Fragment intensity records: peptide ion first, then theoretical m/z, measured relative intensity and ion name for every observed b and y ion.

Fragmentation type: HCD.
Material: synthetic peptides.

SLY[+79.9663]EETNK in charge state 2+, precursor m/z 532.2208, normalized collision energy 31
147.113;6 = y1
201.123;25 = b2
261.156;12 = y2
362.203;15 = y3
444.153;12 = b3
488.705;23 = y7^2
491.246;11 = y4
573.196;4 = b4
620.289;19 = y5
702.238;2 = b5
863.318;100 = y6
976.402;3 = y7

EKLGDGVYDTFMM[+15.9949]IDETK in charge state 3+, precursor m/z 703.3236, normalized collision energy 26
147.113;12 = y1
248.160;24 = y2
258.145;2 = b2
371.229;8 = b3
376.678;6 = y6^2
377.203;10 = y3
442.199;36 = y7^2
492.230;36 = y4
515.733;32 = y8^2
539.756;16 = b10^2
543.277;7 = b5
566.257;12 = y9^2
600.299;7 = b6
605.314;51 = y5
613.290;6 = b11^2
623.770;2 = y10^2
678.811;3 = b12^2
699.367;27 = b7
705.302;14 = y11^2
752.349;55 = y6
862.430;8 = b8
883.390;100 = y7
977.457;20 = b9
1030.458;36 = y8
1078.505;19 = b10
1131.506;14 = y9
1225.573;13 = b11
1246.533;17 = y10

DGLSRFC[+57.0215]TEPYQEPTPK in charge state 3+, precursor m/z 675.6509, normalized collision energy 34
147.113;8 = y1
173.056;9 = b2
244.166;70 = y2
286.140;10 = b3
345.213;6 = y3
373.172;3 = b4
418.690;2 = b7^2
442.266;42 = y4
469.213;1 = b8^2
480.245;33 = y8^2
529.273;16 = b5
571.309;14 = y5
582.261;1 = b10^2
676.341;25 = b6
699.367;32 = y6
826.891;2 = y13^2
836.372;17 = b7
862.430;33 = y7
870.406;10 = y14^2
926.949;2 = y15^2
937.420;16 = b8
955.459;2 = y16^2
959.483;100 = y8
1066.462;47 = b9
1088.526;3 = y9
1189.573;2 = y10
1496.673;1 = y12

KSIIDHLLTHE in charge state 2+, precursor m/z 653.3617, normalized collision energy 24
148.060;100 = y1
216.134;29 = b2
285.119;20 = y2
386.167;20 = y3
404.240;7 = b7^2
442.302;7 = b4
499.251;10 = y4
557.329;20 = b5
579.835;66 = b10^2
589.314;37 = y10^2
749.394;12 = y6
807.472;10 = b7
864.421;15 = y7
920.556;10 = b8
977.505;10 = y8
1090.589;20 = y9
1177.621;20 = y10

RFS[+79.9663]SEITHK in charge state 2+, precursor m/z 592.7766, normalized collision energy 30
147.113;100 = y1
284.172;96 = y2
304.177;47 = b2
385.219;69 = y3
498.303;36 = y4
519.724;48 = b8^2
687.250;28 = b5
714.378;32 = y6
800.334;70 = b6
901.382;36 = b7

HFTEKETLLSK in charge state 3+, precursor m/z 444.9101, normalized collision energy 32
147.113;67 = y1
234.145;97 = y2
285.135;100 = b2
347.229;49 = y3
386.182;15 = b3
386.685;23 = b6^2
409.753;5 = y7^2
437.209;18 = b7^2
460.313;23 = y4
474.274;3 = y8^2
493.751;11 = b8^2
515.225;32 = b4
524.798;8 = y9^2
550.293;3 = b9^2
561.361;45 = y5
593.809;2 = b10^2
598.332;13 = y10^2
643.320;13 = b5
690.403;30 = y6
772.362;4 = b6
818.498;5 = y7
873.410;2 = b7
947.541;2 = y8
986.494;2 = b8

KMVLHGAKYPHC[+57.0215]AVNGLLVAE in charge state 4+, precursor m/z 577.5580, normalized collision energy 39
148.060;100 = y1
219.098;71 = y2
260.143;3 = b2
305.181;2 = b5^2
318.166;3 = y3
333.691;2 = b6^2
359.211;8 = b3
472.295;12 = b4
474.909;5 = b12^3
498.588;12 = b13^3
514.789;2 = b9^2
531.611;3 = b14^3
569.625;9 = b15^3
588.633;15 = b16^3
609.354;18 = b5
626.327;3 = b17^3
631.845;6 = b11^2
666.376;3 = b6
711.860;6 = b12^2
737.413;5 = b7
747.379;12 = b13^2
796.913;12 = b14^2
853.935;5 = b15^2
865.508;3 = b8
882.445;48 = b16^2
938.987;19 = b17^2
995.529;3 = b18^2
1028.571;3 = b9

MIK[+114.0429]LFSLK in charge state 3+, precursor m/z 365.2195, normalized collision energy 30
147.113;89 = y1
245.132;20 = b2
247.652;5 = y4^2
260.197;36 = y2
347.229;95 = y3
425.263;6 = y6^2
481.805;5 = y7^2
487.270;20 = b3
494.297;100 = y4
607.381;72 = y5
849.519;13 = y6

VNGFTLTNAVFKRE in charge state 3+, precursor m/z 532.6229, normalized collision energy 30
148.060;20 = y1
214.119;20 = b2
271.140;8 = b3
290.166;4 = y4^2
304.162;10 = y2
339.700;4 = y5^2
432.257;14 = y3
482.764;32 = y8^2
539.306;46 = y9^2
579.325;42 = y4
589.830;100 = y10^2
663.364;34 = y11^2
678.393;24 = y5
691.875;94 = y12^2
748.896;44 = y13^2
847.431;14 = b8
863.473;30 = y7
964.521;42 = y8
1077.605;12 = y9
1178.653;10 = y10

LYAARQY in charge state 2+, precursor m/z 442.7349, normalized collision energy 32
182.081;1 = y1
277.155;7 = b2
310.140;2 = y2
466.241;3 = y3
537.278;14 = y4
608.315;100 = y5
771.378;37 = y6